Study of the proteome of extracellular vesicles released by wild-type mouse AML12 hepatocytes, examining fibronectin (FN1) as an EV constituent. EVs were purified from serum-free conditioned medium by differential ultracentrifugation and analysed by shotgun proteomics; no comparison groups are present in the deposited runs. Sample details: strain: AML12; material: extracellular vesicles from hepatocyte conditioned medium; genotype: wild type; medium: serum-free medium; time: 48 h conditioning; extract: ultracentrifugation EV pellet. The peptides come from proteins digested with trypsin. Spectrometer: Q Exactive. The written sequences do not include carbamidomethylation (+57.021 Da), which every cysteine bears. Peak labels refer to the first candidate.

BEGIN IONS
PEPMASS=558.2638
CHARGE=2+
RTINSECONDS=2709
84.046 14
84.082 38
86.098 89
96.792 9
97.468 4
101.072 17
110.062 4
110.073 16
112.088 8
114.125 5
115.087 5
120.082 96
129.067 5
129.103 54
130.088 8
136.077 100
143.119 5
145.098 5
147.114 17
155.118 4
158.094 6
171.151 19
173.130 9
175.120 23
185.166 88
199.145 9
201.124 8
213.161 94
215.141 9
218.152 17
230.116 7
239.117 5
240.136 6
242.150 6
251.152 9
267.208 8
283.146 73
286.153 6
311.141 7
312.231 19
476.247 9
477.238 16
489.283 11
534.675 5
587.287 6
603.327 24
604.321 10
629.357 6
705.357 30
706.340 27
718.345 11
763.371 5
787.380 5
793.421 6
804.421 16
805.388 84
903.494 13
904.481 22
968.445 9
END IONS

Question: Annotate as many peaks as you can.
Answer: {"y1": 175.120, "y4": 489.283, "y5": 603.327, "y6": 718.345, "y7": 805.388, "y8": 968.445, "b2": 311.141, "y1-NH3": 158.094, "y2-NH3": 286.153, "y7-H2O": 787.380, "a2": 283.146, "Imm-Q-NH3": 84.046, "Imm-Q": 101.072, "Imm-R-NH3": 112.088, "Imm-F": 120.082, "Imm-Y": 136.077}

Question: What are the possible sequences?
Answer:
- FYSDNSVQR (confidence 99%)
Apparently also in the isolation window: VLVVTQGSNAK [z=2] - y1 147.114, b2 213.161, y2 218.152, b3 312.231, y5 476.247, y7 705.357, y8 804.421, y9 903.494